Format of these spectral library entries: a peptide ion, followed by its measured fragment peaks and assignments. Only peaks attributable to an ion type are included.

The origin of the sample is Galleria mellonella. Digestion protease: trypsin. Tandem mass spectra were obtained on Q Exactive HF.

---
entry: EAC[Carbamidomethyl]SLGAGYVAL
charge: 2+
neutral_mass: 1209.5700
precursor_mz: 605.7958
mz: [201.088, 201.124, 203.140, 242.151, 302.208, 320.163, 343.108, 361.117, 430.140, 543.225, 600.253, 618.261, 671.289, 728.299, 746.312, 881.381, 891.372, 909.377]
intensity: [16, 28, 100, 12, 11, 11, 22, 14, 12, 18, 23, 13, 12, 27, 45, 13, 18, 30]
label: ["b2", "internal SL", "y2", "internal LGA", "y3", "internal GYV", "b3-H2O", "b3", "b4-H2O", "b5-H2O", "b6-H2O", "b6", "b7-H2O", "b8-H2O", "b8", "a9", "b9-H2O", "b9"]
Confidence: secure

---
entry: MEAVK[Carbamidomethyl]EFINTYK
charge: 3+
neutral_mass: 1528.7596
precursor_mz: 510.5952
mz: [233.096, 261.091, 292.167, 310.177, 411.225, 508.243, 525.268, 550.293, 635.347, 638.354, 690.864, 691.366, 785.422, 914.463, 1099.582]
intensity: [100, 53, 26, 67, 41, 21, 62, 56, 38, 40, 24, 33, 58, 92, 46]
label: ["a2", "b2", "y2-H2O", "y2", "y3", "y4-NH3", "y4", "y8++", "y10++", "y5", "y11-H2O++", "y11-H2O++ M+1", "y6", "y7", "y8"]
Confidence: probable

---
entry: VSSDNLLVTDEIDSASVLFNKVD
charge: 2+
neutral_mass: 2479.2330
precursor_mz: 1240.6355
mz: [230.077, 243.146, 430.193, 475.253, 486.187, 598.285, 599.267, 616.298, 622.316, 711.371, 712.352, 729.378, 735.403, 921.508, 1079.576, 1194.605, 1307.693, 1551.763, 1652.812, 1751.886, 1864.954]
intensity: [24, 23, 24, 23, 33, 21, 43, 54, 31, 22, 39, 41, 46, 21, 45, 21, 22, 23, 100, 38, 38]
label: ["internal DN", "internal NK", "internal SDNL", "y4", "b5-NH3", "b6-H2O", "b6-NH3", "b6", "y5", "b7-H2O", "b7-NH3", "b7", "y6", "y8", "y10", "y11", "y12", "y14", "y15", "y16", "y17"]
Confidence: probable